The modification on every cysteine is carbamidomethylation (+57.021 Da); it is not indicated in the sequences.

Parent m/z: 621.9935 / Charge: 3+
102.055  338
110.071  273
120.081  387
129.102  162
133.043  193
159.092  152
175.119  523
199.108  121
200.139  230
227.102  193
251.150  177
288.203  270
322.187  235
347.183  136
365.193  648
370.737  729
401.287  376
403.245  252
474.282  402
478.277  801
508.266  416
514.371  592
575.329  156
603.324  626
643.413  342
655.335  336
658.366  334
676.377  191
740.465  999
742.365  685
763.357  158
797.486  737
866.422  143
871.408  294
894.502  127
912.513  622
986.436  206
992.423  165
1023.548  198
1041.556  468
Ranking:
* NLHIPTM[+15.9949]EN[+0.9840]GPELILR (very high, 99%)
Mods: oxidation on M7 and deamidation on N9
Elemental formula: C81H134N22O26S
Bond coverage: 13 of 15
Organism: Homo sapiens
Precursor neutral mass: 1862.959 Da
What each peak is:
ion	m/z
immonium E	102.055
immonium H	110.071
y1	175.119
int(PT)	199.108
a2	200.139
int(PE)	227.102
int(LH)	251.150
y2	288.203
b3-H2O	347.183
b3	365.193
y6(2+)	370.737
y3	401.287
b4	478.277
y4	514.371
b5	575.329
y5	643.413
b6-H2O	658.366
b6	676.377
y6	740.465
y7	797.486
y8-H2O	894.502
y8	912.513
y9-H2O	1023.548
y9	1041.556

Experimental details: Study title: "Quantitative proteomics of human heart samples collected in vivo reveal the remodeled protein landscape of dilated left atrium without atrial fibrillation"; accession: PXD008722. Source organism: Homo sapiens. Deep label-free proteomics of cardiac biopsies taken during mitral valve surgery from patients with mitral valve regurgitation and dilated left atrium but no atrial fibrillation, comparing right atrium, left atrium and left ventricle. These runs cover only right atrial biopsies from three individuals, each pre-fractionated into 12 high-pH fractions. Enzyme used for proteolysis: trypsin. The instrument in this experiment was Q Exactive; ions were fragmented by HCD.